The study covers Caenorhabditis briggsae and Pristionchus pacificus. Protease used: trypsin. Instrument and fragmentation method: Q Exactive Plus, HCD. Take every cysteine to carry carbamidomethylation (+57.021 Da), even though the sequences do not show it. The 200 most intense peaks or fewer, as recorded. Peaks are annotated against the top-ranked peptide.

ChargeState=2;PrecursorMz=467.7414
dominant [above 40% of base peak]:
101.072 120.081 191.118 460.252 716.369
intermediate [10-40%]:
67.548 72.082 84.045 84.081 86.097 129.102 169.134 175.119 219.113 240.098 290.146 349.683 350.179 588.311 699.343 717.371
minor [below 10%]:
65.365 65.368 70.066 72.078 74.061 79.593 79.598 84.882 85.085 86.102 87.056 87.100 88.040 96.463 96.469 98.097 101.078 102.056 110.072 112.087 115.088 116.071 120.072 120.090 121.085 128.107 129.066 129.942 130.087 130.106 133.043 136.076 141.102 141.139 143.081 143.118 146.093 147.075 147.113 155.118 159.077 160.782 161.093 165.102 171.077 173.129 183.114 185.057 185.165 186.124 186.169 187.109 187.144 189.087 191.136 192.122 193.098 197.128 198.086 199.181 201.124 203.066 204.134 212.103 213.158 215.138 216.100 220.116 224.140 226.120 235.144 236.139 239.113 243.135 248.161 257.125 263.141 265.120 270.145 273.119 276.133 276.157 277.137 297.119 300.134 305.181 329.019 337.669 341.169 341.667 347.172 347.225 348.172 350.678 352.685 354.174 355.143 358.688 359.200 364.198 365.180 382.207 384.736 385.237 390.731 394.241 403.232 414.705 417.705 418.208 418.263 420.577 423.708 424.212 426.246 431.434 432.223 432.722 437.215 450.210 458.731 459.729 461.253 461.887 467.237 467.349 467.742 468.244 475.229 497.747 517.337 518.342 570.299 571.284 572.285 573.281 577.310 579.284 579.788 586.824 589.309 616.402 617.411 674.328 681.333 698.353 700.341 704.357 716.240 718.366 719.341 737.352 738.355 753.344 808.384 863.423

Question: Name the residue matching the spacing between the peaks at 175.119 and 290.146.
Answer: They sit 115.027 apart, and that matches aspartate (D) (residue mass 115.027).

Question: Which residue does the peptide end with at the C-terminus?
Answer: Arginine, symbol R.

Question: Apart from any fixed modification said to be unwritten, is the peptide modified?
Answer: Modifications to report: none.

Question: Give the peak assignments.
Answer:
m/z 175.12: y1 +R
m/z 290.15: y2 +D
m/z 403.23: y3 +L
m/z 460.25: y4 +G
m/z 588.31: y5 +Q
m/z 716.37: y6 +Q
m/z 358.69: y6++
m/z 432.22: y7++ +F
m/z 219.11: b2 +AF
m/z 347.17: b3 +Q
m/z 475.23: b4 +Q
m/z 273.12: y2-NH3
m/z 570.30: y5-H2O
m/z 571.28: y5-NH3
m/z 698.35: y6-H2O
m/z 699.34: y6-NH3
m/z 349.68: y6-H2O++
m/z 423.71: y7-NH3++
m/z 191.12: a2
m/z 458.73: precursor-H2O++
m/z 467.74: precursor++
m/z 257.13: int QQ
m/z 276.13: int FQ
m/z 84.05: imm Q-NH3
m/z 86.10: imm L/I
m/z 88.04: imm D
m/z 101.07: imm Q
m/z 112.09: imm R-NH3
m/z 120.08: imm F
m/z 87.10: imm L/I isotope
m/z 121.09: imm F isotope
m/z 192.12: a2 isotope
m/z 220.12: b2 isotope
m/z 277.14: int FQ isotope
m/z 348.17: b3 isotope
m/z 424.21: y7-NH3++ isotope
m/z 432.72: y7++ isotope
m/z 461.25: y4 isotope
m/z 468.24: precursor++ isotope
m/z 572.29: y5-NH3 isotope
m/z 589.31: y5 isotope
m/z 700.34: y6-NH3 isotope
m/z 717.37: y6 isotope

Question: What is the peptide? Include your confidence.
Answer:
- AFQQGLDR (confidence 99%)

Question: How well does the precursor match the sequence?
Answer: Calculation gives m/z 467.7407, hence an error of +1.5 ppm.